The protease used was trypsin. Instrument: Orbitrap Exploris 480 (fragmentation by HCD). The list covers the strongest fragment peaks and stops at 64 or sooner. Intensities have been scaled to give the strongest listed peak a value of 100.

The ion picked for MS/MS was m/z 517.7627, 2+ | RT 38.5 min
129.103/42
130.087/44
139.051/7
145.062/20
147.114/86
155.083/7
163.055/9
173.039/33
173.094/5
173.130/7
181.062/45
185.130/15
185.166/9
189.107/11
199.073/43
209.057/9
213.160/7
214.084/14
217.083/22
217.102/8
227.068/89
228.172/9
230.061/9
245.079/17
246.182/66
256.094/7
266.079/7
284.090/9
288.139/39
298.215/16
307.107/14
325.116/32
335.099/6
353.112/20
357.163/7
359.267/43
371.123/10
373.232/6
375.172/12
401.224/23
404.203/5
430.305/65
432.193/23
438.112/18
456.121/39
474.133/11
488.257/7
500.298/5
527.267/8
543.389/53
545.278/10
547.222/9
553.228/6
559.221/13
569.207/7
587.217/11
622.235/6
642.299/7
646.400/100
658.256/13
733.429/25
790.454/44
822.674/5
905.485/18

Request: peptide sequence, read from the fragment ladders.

Precursor (2+) at m/z 517.7627: neutral mass 1033.511 Da.

Series: y; read from: C-terminus; start: water plus a proton (19.018):
y1 147.114: +128.096 = K
y2 246.182: +99.068 = V
y3 359.267: +113.085 = L/I
y4 430.305: +71.038 = A
y5 543.389: +113.084 = L/I
y6 646.400: +103.011 = C
y7 733.429: +87.029 = S
y8 790.454: +57.025 = G
y9 905.485: +115.031 = D
Taking the last y ion from MH+ leaves 129.03 = E

Record: peptide EDGSCLALVK, matched; mass 1033.511 Da, calculated. Telling L from I takes more than these masses.

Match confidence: near certain
Peak labels: y1-H2O (129.103) | y1-NH3 (130.087) | int(GS) (145.062) | y1 (147.114) | int(LA) (185.130) | int(LV-CO) (185.166) | int(CL-CO) (189.107) | int(LV) (213.160) | a2 (217.083) | int(CL) (217.102) | b2-H2O (227.068) | y2-H2O (228.172) | b2 (245.079) | y2 (246.182) | b3-H2O (284.090) | int(CLA) (288.139) | int(LAL) (298.215) | y3 (359.267) | b4-H2O (371.123) | int(SCLA) (375.172) | int(CLAL) (401.224) | y4 (430.305) | b5-H2O (474.133) | y5 (543.389) | b6-H2O (587.217) | y6 (646.400) | b7-H2O (658.256) | y7 (733.429) | y8 (790.454) | y9 (905.485)